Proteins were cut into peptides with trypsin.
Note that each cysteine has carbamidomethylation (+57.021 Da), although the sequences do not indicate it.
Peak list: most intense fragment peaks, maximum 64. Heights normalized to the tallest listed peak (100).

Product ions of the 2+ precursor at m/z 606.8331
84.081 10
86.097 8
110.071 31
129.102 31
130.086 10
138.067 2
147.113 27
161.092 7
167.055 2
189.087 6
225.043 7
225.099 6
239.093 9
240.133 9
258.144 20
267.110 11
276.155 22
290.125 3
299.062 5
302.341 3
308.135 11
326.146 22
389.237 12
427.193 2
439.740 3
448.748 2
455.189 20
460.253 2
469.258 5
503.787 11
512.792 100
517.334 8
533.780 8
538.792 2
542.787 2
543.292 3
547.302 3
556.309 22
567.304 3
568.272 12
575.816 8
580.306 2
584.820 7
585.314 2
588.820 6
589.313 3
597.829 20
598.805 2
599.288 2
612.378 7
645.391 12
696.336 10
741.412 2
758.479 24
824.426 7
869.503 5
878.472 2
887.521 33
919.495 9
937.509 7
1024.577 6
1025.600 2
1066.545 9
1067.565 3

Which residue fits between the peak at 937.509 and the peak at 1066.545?
The spacing comes out at 129.036. That corresponds to glutamate (E), residue mass 129.043.

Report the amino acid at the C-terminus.
Lysine, K.

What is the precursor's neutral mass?
Result 1211.652 Da; calc: (m/z − 1.00728) × 2.

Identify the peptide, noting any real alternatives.
TSHEIQKIEK (0.99)

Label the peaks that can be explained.
147.113 y1 +K, 276.155 y2 +E, 389.237 y3 +I, 517.334 y4 +K, 645.391 y5 +Q, 758.479 y6 +I, 887.521 y7 +E, 1024.577 y8 +H, 512.792 y8++, 556.309 y9++ +S, 189.087 b2 +TS, 326.146 b3 +H, 455.189 b4 +E, 568.272 b5 +I, 696.336 b6 +Q, 824.426 b7 +K, 937.509 b8 +I, 469.258 b8++, 1066.545 b9 +E, 533.780 b9++, 129.102 y1-H2O, 130.086 y1-NH3, 258.144 y2-H2O, 869.503 y7-H2O, 503.787 y8-H2O++, 547.302 y9-H2O++, 308.135 b3-H2O, 919.495 b8-H2O, 460.253 b8-H2O++, 161.092 a2, 427.193 a4, 597.829 precursor-H2O++, 225.099 int SH, 267.110 int HE, 84.081 imm(K-NH3), 86.097 imm(L/I), 110.071 imm(H)